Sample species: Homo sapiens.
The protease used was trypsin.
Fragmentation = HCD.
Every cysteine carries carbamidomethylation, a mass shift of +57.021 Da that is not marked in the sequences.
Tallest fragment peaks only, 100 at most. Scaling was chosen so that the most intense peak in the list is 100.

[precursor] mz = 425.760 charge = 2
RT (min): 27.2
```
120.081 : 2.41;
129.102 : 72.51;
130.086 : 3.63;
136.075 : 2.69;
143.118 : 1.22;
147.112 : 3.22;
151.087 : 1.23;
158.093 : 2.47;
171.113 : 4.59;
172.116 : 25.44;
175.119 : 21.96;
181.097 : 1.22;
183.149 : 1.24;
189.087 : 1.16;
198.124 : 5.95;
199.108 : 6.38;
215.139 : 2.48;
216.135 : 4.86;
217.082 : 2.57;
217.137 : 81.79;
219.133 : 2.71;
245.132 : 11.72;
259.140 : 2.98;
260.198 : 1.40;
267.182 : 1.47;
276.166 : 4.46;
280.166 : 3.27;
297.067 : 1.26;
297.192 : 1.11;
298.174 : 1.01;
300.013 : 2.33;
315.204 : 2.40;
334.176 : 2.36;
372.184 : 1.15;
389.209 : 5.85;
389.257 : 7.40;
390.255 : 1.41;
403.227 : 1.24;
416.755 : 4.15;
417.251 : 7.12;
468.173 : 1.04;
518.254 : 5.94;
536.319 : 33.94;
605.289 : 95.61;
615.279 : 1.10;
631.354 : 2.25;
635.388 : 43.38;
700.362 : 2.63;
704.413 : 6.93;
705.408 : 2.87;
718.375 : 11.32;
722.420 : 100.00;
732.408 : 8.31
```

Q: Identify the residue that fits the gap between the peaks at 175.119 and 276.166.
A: The gap is 101.047, which matches threonine (T), residue mass 101.048.

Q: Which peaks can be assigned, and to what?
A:
y1 +R 175.119
y2 +T 276.166
y4 +FI 536.319
y5 +V 635.388
y6 +S 722.420
b2 +KS 216.135
b3 +V 315.204
y1-NH3 158.093
y2-NH3 259.140
y6-H2O 704.413
b2-H2O 198.124
b2-NH3 199.108
b3-H2O 297.192
b3-NH3 298.174
p-H2O^2 416.755
p-NH3^2 417.251
internal-IT 215.139
internal-SVF 334.176
imm(F) 120.081

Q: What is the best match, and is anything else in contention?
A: KSVFITR
Estimated probability: 99%